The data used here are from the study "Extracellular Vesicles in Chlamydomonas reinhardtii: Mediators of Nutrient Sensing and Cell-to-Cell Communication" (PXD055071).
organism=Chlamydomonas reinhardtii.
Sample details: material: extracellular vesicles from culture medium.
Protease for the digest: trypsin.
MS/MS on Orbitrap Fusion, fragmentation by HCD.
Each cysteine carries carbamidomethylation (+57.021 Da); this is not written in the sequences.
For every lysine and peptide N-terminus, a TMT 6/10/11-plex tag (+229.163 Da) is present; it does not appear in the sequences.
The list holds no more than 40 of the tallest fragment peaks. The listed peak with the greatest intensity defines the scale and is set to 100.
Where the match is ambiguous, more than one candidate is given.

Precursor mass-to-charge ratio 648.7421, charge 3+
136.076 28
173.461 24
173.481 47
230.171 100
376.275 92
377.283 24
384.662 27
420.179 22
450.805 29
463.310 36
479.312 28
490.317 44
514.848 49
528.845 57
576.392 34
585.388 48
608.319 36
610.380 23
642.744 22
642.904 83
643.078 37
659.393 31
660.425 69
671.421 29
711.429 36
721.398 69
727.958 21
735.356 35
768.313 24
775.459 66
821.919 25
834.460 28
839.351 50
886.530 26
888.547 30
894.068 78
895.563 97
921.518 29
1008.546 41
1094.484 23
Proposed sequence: AKIEGVIDGINK, near certain
Modifications: only the fixed ones
Formula: C79[13C]12H157N18[15N]3O24
Calculated monoisotopic mass: 1943.2024 Da
Precursor mass error: +1.1 ppm
Protein: Obg-like ATPase 1 (CHLRE_02g104900v5, A8I495)
Location: 157-168
Measured neutral mass: 1943.204 Da
Assignments: 230.17 intact tag, 376.28 y1, 450.81 b4 2+, 479.31 b5 2+, 490.32 y2, 528.85 b6 2+, 576.39 b7-H2O 2+, 585.39 b7 2+, 642.74 precursor-H2O 3+, 642.90 b8 2+, 643.08 precursor-NH3 3+, 660.43 y4, 671.42 b9 2+, 727.96 b10 2+, 775.46 y5, 888.55 y6